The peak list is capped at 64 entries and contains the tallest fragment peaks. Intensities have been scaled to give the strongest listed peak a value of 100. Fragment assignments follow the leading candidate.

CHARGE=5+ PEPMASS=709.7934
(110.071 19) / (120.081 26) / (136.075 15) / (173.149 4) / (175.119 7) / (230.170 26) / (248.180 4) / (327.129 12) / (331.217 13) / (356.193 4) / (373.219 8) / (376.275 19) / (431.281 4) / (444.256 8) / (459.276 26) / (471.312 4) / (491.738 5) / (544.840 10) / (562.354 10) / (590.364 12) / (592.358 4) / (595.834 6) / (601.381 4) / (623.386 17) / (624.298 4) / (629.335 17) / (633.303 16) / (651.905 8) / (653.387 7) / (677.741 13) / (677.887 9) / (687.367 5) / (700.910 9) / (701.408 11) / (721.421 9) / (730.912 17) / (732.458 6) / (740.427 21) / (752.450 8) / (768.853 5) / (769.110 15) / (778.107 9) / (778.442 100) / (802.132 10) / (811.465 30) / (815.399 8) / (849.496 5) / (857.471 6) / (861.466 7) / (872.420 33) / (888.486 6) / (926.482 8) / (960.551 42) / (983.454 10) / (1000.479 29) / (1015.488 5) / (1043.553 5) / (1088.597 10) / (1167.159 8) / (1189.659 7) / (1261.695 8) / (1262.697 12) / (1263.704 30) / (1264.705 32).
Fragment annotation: 136.075 -> imm Y; 175.119 -> y_1; 230.170 -> intact tag; 356.193 -> y_3-NH3; 373.219 -> y_3; 444.256 -> y_4; 471.312 -> b_3; 491.738 -> y_10-H2O++; 590.364 -> b_10+++; 592.358 -> b_7++; 623.386 -> b_11+++; 629.335 -> y_6; 677.741 -> b_12+++; 721.421 -> b_13+++; 740.427 -> b_14+++; 778.442 -> b_15+++; 811.465 -> b_16+++; 815.399 -> y_8; 872.420 -> y_9; 983.454 -> y_10-NH3; 1000.479 -> y_10; 1167.159 -> b_15++
Best match: (+229.16)-AGIPK(+229.16)EEVK(+229.16)EVYMGNVIQGGEGQAPTR
Estimated probability: 99%
Formula: C147[13C]12H261N38[15N]3O47S
Precursor error: -0.6 ppm
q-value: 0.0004
Protein: Acetyl-CoA acetyltransferase, mitochondrial (Acat1, Q8QZT1)
Residues: 76-102
Residues the ladder does not order: A1-I3, P4-E7, V8-E10, G20-E21, G22-Q23, P25-T26
Likely co-fragmented peptide: (+229.16)-TQPMGLWK(+229.16) [z=2] - 376.275 -> y_1; 459.276 -> b_2; 562.354 -> y_2; 687.367 -> b_4; 732.458 -> y_4; 857.471 -> b_6; 960.551 -> y_6; 1043.553 -> b_7

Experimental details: The sample is from Mus musculus. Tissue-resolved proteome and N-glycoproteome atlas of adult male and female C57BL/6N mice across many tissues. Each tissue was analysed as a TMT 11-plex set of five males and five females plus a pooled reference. Sample details: strain: C57BL/6N; sex: male and female mixed in TMT set. Digestion was done with trypsin. Acquisition details: instrument Orbitrap Exploris 240, fragmentation HCD.